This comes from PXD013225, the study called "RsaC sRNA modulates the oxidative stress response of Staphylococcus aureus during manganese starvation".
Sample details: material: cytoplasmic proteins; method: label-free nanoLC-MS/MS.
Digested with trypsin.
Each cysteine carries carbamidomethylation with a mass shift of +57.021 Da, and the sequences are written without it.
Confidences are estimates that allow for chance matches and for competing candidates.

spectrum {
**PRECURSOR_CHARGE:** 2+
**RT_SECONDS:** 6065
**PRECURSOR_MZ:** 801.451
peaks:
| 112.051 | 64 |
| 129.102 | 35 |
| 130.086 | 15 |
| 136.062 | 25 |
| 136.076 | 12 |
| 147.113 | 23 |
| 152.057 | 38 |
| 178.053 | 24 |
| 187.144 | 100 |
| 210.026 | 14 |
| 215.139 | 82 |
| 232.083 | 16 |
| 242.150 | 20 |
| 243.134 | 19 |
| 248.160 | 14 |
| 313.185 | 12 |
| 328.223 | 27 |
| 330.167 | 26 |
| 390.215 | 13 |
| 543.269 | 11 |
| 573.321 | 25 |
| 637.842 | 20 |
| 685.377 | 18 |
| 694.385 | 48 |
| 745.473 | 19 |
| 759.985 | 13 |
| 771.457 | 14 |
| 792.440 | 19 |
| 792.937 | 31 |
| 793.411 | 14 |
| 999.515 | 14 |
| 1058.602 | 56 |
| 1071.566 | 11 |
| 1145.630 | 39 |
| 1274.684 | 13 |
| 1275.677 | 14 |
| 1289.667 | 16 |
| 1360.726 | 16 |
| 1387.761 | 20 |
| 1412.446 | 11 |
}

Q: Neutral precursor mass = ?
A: That works out to 1600.887 Da: (m/z − 1.00728) × 2.

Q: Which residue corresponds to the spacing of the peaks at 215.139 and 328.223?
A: The gap comes to 113.084. The residue that fits is leucine or isoleucine (L/I), residue mass 113.084.

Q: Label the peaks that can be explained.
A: {"y1 +K": 147.11, "y3 +GW": 390.22, "y6 +KKV": 745.47, "y9 +PTD": 1058.60, "y10 +S": 1145.63, "y10^2": 573.32, "y11 +E": 1274.68, "y11^2": 637.84, "y12 +L": 1387.76, "y12^2": 694.39, "b2 +TI": 215.14, "b3 +L": 328.22, "y1-H2O": 129.10, "y1-NH3": 130.09, "y12-H2O^2": 685.38, "a2": 187.14, "parent-H2O^2": 792.44, "parent-NH3^2": 792.94, "int(LE)": 243.13, "int(LES)": 330.17, "y11 M+1": 1275.68}

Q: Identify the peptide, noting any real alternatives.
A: {"TILESPTDKKVGWK": "99%"}

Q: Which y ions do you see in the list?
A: y1, y3, y6, y9, y10, y11 and y12.

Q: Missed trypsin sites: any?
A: Count: 2. Location: after K9 and K10.